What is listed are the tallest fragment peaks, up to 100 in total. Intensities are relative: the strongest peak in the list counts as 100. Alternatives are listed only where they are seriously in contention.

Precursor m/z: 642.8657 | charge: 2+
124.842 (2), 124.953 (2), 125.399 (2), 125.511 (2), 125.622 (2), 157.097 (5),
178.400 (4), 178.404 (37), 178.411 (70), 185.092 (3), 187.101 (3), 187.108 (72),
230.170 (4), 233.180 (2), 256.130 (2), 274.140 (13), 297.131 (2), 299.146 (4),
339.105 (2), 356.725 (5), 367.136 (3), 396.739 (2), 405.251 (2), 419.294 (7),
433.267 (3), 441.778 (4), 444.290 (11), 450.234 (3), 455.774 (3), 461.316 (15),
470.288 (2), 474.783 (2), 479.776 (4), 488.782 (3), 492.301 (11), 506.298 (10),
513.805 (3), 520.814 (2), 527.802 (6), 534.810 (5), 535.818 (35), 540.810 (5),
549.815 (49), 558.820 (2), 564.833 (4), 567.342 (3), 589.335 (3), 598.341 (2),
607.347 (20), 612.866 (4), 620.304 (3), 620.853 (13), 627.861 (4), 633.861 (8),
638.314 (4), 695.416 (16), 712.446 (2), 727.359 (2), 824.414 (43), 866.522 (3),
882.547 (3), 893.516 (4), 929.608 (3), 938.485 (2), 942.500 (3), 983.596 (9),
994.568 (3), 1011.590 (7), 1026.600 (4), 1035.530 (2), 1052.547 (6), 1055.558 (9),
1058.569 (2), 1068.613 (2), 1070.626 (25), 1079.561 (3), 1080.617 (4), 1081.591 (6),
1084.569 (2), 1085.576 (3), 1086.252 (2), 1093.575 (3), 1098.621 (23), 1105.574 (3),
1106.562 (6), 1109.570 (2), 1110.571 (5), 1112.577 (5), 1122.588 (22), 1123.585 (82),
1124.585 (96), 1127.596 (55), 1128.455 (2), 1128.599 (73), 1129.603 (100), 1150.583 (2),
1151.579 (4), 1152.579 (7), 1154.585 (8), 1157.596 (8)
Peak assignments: 187.108 -> y2 +PA | 274.140 -> y3 +S | 727.359 -> y8 | 824.414 -> y9 +P | 461.316 -> b1 +[TMTpro]-R | 712.446 -> b4 +PPG | 405.251 -> b5++ +P | 455.774 -> b6++ +T | 1011.590 -> b7 +T | 506.298 -> b7++ | 1098.621 -> b8 +S | 549.815 -> b8++ | 598.341 -> b9++ +P | 256.130 -> y3-H2O | 695.416 -> b4-NH3 | 396.739 -> b5-NH3++ | 893.516 -> b6-NH3 | 994.568 -> b7-NH3 | 1080.617 -> b8-H2O | 1081.591 -> b8-NH3 | 540.810 -> b8-H2O++ | 589.335 -> b9-H2O++ | 983.596 -> a7 | 1070.626 -> a8 | 633.861 -> p-H2O++ | 450.234 -> internal PPGPT
Putative peptide: [TMTpro]-RPPGPTTSPA (0.99)
Monoisotopic mass: 1283.7158 Da | Precursor mass error: +0.8 ppm | Matched intensity: 28% | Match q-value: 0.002 | Peptide ends: one end was not made by the enzyme | Residues whose order the peaks leave open: P3-G4

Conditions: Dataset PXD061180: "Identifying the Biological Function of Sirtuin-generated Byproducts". The sample comes from Homo sapiens. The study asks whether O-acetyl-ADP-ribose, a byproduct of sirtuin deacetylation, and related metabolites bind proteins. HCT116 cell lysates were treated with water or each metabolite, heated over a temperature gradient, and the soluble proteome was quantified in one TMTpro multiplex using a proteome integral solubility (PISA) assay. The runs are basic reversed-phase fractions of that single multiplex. Recorded for this sample: strain: HCT116; material: cell lysate; extract: soluble fraction after 48-58 °C heat gradient; multiplexed treatments: water control, O-acetyl-ADP-ribose, ADP-ribose, nicotinamide, NAD, AMP (1 mM each). For digestion, trypsin was used. For these measurements the instrument was Orbitrap Fusion Lumos and fragmentation was done by HCD.